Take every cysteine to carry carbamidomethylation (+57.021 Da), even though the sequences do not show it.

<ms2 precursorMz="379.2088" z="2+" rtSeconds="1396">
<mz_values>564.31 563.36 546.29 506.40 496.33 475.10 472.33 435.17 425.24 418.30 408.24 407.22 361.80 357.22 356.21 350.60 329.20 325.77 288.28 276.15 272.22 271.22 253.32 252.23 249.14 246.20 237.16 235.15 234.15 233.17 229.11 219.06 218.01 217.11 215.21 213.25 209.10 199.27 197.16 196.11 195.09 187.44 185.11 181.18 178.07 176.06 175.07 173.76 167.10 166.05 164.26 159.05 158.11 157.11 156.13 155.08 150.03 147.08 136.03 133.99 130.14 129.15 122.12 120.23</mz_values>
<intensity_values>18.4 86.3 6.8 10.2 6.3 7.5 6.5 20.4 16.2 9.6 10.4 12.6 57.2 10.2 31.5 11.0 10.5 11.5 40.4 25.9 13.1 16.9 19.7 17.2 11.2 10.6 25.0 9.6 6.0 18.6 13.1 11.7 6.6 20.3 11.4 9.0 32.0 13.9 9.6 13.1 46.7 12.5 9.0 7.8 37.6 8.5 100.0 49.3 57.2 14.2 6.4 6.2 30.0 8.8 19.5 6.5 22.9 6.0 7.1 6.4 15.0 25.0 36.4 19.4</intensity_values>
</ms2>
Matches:
1. GHGAFLR (near certain, 99%)
Modifications: none; Chemical formula: C34H52N12O8; Theoretical neutral mass: 756.4031 Da; Bond coverage: 5 of 6; Organism: Mycolicibacterium smegmatis
Fragment ions:
m/z 175.07: y1
m/z 563.36: y5
m/z 167.10: a2
m/z 195.09: b2
m/z 288.28: y2
m/z 435.17: y3
m/z 120.23: imm. F
m/z 564.31: y5+i
m/z 252.23: b3
m/z 271.22: y2-NH3
m/z 506.40: y4
m/z 418.30: y3-NH3
m/z 546.29: y5-NH3

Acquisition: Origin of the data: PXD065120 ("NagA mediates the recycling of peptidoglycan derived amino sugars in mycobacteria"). Taxon: Mycolicibacterium smegmatis. Sample details: material: whole cells; medium: Middlebrook 7H9; time: mid-exponential phase (OD600 0.8); genotype: wild type. The digesting enzyme was trypsin. MS/MS acquired on Orbitrap Fusion. Fragment m/z values are accurate only to about 0.5.